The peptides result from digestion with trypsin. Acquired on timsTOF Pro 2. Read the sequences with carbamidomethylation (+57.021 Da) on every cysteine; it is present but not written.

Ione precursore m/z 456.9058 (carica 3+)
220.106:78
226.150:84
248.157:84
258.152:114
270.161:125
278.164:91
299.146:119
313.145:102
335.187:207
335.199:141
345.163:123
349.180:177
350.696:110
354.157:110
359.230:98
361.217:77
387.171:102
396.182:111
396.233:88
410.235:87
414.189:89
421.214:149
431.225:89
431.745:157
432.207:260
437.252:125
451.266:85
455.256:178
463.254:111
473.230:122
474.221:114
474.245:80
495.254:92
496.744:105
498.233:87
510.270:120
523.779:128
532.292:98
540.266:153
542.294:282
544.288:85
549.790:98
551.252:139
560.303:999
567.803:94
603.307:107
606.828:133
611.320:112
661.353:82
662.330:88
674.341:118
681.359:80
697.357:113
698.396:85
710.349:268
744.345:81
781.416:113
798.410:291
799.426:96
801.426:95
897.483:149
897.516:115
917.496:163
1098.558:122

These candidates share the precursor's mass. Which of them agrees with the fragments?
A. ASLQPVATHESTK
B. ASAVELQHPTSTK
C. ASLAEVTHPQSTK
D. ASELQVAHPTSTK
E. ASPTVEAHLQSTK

ASLAEVTHPQSTK, candidate C. b and y ion matches: 2 for A, 3 for B, 8 for C, 2 for D and 3 for E.

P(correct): 0.99
Identified fragments:
  248.157 y2
  335.187 y3
  463.254 y4
  560.303 y5
  697.357 y6
  349.180 y6^2
  798.410 y7
  897.483 y8
  542.294 y5-H2O
  540.266 y10-H2O^2